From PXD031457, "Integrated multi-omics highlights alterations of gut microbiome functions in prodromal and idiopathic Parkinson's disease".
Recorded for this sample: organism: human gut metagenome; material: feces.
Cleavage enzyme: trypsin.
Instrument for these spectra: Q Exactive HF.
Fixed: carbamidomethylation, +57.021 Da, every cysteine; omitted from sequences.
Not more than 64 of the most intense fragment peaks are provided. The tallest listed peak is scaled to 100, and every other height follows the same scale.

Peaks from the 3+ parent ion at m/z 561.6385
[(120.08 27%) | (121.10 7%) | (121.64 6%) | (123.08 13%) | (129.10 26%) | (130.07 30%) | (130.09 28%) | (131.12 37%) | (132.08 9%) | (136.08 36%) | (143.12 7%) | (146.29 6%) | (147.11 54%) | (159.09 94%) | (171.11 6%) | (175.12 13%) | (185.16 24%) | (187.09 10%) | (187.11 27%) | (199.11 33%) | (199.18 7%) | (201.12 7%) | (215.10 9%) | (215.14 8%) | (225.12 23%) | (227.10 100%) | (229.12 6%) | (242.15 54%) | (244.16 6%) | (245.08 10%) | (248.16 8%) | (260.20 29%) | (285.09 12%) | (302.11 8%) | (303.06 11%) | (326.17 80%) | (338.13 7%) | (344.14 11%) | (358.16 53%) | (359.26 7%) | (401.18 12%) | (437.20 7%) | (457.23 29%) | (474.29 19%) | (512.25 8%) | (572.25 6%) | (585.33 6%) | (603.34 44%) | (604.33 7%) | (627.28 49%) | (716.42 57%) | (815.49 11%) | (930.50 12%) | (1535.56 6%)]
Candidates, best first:
  LQPEVWDVLEDVIK - confident
Molecular formula: C78H123N17O24
Calculated monoisotopic mass: 1681.8927 Da
Precursor mass error: +0.6 ppm
Share of listed intensity explained: 58%
Residues the ladder does not order: L1-Q2, P3-W6
Peaks accounted for:
  129.10 y1-H2O
  130.09 y1-NH3
  147.11 y1
  159.09 imm. W
  225.12 b2-NH3
  242.15 b2
  260.20 y2
  326.17 internal PEV
  344.14 internal EDV
  358.16 internal LED
  359.26 y3
  401.18 internal VWD
  457.23 internal DVLE
  474.29 y4
  512.25 internal PEVW
  585.33 y5-H2O
  603.34 y5
  627.28 internal PEVWD
  716.42 y6
  815.49 y7
  930.50 y8